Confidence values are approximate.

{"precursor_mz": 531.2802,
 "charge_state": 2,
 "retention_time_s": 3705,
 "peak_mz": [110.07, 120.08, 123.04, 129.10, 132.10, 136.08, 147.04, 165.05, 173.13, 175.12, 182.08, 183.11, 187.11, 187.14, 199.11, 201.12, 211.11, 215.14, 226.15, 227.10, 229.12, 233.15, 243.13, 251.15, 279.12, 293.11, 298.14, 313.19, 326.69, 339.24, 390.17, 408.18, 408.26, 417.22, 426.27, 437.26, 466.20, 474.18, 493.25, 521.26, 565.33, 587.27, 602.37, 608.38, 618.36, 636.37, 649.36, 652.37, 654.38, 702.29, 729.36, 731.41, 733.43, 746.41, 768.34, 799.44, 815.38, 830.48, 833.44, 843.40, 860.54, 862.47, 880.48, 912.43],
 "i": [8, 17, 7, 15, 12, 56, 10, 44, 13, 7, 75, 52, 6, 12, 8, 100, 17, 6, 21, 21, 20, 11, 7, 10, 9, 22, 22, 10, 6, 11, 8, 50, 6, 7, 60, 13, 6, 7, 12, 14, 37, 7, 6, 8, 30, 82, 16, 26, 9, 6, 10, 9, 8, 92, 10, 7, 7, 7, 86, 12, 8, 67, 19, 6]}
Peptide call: EVSPKLPEY 99%
Modifications: none | Theoretical neutral mass: 1060.5441 Da | Intensity explained: 68% | Bond coverage: 6 of 8 | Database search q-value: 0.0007 | Taxon: Homo sapiens | Order taken from the database: E1-V2, P7-E8
Fragment matches: immonium Y (136.08), y(1) (182.08), internal VS (187.11), internal PE-CO (199.11), a(2) (201.12), b(2)-H2O (211.11), internal PK (226.15), internal PE (227.10), b(2) (229.12), y(2)-H2O (293.11), b(3)-H2O (298.14), internal SPK (313.19), internal PKL (339.24), y(3)-H2O (390.17), y(3) (408.18), y(7) 2+ (417.22), internal SPKL (426.27), y(4) (521.26), internal PKLPE (565.33), b(6)-H2O (636.37), y(5) (649.36), b(6) (654.38), b(7)-H2O (733.43), y(6) (746.41), y(7) (833.44), b(8)-H2O (862.47), b(8) (880.48)

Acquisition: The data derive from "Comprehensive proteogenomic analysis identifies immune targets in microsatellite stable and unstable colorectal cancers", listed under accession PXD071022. Source organism: Homo sapiens. Recorded for this sample: material: primary tumor tissue (colon); clinical group: colorectal adenocarcinoma; extract: HLA class I peptides (W6/32 immunoprecipitation). Sample preparation did not include digestion with a protease. Data acquired on Orbitrap Ascend.